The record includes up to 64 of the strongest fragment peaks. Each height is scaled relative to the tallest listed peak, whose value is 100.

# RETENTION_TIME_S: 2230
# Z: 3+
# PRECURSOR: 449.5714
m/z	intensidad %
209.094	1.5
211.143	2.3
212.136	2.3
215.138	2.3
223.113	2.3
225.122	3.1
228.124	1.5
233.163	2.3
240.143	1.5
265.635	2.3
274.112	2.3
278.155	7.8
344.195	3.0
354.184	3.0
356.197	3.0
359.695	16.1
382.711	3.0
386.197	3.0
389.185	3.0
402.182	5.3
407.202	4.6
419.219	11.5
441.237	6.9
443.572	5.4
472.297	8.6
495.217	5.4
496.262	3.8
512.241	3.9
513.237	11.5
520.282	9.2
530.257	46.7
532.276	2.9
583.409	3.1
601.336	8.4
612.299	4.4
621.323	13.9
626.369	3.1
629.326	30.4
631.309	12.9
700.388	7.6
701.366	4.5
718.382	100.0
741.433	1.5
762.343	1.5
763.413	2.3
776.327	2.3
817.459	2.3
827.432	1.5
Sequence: KGSEQVPTLEMK 99%
Elemental formula: C57H99N15O20S | Calculated mass: 1345.6912 Da | Matched intensity: 73% | Taxon: Oncorhynchus mykiss | Observed mass: 1345.692 Da | Order not shown by the fragments: K1-Q5, M11-K12
Marked peaks:
ion	m/z
y2	278.155
y3	407.202
y4	520.282
y5	621.323
y6	718.382
y6²⁺	359.695
y7	817.459
b5	530.257
b5²⁺	265.635
b6	629.326
b8	827.432
y3-H2O	389.185
y6-NH3	701.366
b5-H2O	512.241
b5-NH3	513.237
b6-NH3	612.299
a6	601.336
precursor-H2O³⁺	443.572
int. TL	215.138
int. PTLE	441.237

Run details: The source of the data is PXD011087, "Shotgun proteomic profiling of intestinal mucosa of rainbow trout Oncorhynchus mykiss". Material from Oncorhynchus mykiss was analysed. The sample: material: posterior intestinal mucosa; treatment: Yersinia ruckeri biotype 2 (A7959-11) bath exposure; time: 3 days post exposure; extract: FASP tryptic digest. The proteins underwent trypsin digestion. The experiment used TripleTOF 5600 as its mass spectrometer.